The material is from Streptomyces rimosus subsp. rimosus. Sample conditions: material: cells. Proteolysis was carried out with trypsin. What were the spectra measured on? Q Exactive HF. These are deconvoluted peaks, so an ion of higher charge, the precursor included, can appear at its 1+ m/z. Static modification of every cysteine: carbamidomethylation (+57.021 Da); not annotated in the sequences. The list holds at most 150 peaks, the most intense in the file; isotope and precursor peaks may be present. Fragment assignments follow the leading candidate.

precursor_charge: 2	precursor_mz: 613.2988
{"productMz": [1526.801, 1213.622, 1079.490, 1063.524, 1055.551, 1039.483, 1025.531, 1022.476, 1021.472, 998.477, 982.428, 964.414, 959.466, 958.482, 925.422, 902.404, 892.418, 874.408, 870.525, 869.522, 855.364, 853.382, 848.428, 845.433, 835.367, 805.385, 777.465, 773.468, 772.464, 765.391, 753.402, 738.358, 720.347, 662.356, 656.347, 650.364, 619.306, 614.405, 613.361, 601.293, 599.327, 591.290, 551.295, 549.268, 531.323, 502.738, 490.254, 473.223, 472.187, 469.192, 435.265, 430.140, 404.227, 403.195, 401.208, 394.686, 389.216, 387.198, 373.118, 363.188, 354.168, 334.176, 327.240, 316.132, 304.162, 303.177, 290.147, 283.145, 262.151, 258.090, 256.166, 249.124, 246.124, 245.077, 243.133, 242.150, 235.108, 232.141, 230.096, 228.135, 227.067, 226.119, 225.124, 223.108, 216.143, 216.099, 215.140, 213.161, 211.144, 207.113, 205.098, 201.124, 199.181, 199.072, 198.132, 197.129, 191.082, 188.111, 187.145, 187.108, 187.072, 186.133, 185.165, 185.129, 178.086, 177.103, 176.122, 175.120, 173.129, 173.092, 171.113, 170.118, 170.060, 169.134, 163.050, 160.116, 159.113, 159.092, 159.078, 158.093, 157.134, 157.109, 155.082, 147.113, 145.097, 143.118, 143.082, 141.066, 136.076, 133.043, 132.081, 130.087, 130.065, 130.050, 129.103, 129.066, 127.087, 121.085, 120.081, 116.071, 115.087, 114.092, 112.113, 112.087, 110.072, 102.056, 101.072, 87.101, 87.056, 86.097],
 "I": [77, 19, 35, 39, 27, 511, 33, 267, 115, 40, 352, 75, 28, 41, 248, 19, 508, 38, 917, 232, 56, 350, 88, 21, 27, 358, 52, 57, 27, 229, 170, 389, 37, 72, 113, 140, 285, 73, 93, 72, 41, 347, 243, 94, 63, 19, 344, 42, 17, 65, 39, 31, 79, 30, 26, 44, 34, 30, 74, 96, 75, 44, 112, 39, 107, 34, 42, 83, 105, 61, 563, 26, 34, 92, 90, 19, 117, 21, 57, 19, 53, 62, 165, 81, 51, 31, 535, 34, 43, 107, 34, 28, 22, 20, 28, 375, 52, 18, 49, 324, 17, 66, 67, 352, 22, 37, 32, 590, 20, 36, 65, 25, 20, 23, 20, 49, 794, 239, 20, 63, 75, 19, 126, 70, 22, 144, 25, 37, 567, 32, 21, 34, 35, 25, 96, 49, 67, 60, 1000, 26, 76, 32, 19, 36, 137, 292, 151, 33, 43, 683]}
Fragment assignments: 175.120 y1 +R | 290.147 y2 +D | 389.216 y3 +V | 619.306 y5 +ET | 805.385 y6 +W | 403.195 y6++ | 892.418 y7 +S | 1039.483 y8 +F | 187.108 b2 +SV | 334.176 b3 +F | 157.109 y1-H2O | 158.093 y1-NH3 | 601.293 y5-H2O | 394.686 y6-NH3++ | 874.408 y7-H2O | 1021.472 y8-H2O | 159.113 a2 | 102.056 Imm-E | 112.087 Imm-R-NH3 | 120.081 Imm-F | 159.092 Imm-W | 121.085 Imm-F M+1 | 160.116 a2 M+1 | 176.122 y1 M+1 | 188.111 b2 M+1
Possible identities:
1. SVFSWETVDR - 99%
Modified residues: none; Elemental formula: C55H80N14O18; Protein's organism: Streptomyces rimosus; Observed mass: 1224.583 Da